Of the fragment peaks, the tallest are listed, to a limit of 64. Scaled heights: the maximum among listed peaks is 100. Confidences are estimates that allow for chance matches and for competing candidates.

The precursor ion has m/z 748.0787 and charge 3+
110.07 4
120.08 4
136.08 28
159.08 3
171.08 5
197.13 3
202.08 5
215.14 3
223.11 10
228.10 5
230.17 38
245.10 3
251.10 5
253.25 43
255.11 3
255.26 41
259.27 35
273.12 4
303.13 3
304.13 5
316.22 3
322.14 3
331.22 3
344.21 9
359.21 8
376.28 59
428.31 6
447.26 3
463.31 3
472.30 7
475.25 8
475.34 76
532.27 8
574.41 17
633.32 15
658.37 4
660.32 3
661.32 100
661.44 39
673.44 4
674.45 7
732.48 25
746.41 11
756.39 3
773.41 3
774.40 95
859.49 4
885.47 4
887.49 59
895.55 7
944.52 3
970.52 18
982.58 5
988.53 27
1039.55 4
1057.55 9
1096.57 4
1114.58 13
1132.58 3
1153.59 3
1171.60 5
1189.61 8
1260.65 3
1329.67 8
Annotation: 376.28 y1 +K[+229.1629], 475.34 y2 +V, 574.41 y3 +V, 661.44 y4 +S, 732.48 y5 +A, 895.55 y6 +Y, 982.58 y7 +S, 344.21 b1 +[+229.1629]-N, 475.25 b2 +M, 532.27 b3 +G, 661.32 b4 +E, 774.40 b5 +I, 887.49 b6 +L, 988.53 b7 +T, 1132.58 b9 +SG, 1189.61 b10 +G, 1260.65 b11 +A, 756.39 b5-H2O, 970.52 b7-H2O, 1057.55 b8-H2O, 1114.58 b9-H2O, 1171.60 b10-H2O, 1329.67 b12-H2O, 316.22 a1, 447.26 a2, 633.32 a4, 746.41 a5, 859.49 a6, 159.08 int. AS, 197.13 int. LT-H2O, 202.08 int. SGG, 215.14 int. LT, 223.11 int. SY-CO, 251.10 int. SY, 273.12 int. SGGA, 303.13 int. TSGG, 304.13 int. ASY-H2O, 322.14 int. ASY, 136.08 Y immonium, 230.17 whole tag
Suggested sequence: [+229.1629]-NMGEILTSGGASYASVVK[+229.1629]
Confidence: confident, 99%
Could also be: nothing close
Modifications: a TMT 6/10/11-plex tag on the N-terminus and a TMT 6/10/11-plex tag on K18
Chemical formula: C92[13C]8H166N22[15N]2O31S
Calculated monoisotopic mass: 2241.2081 Da
Precursor mass error: +2.8 ppm
Cleavages seen: 16 of 17
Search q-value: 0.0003
Organism: Pisum sativum
Stretches of unproven order: S8-G9

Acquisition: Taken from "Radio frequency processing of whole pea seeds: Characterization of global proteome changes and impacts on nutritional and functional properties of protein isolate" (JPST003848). Material from Lathyrus oleraceus subsp. oleraceus was analysed. Conditions of this sample: material: seed protein isolate. The sample was digested using trypsin. Acquisition was done on Q Exactive.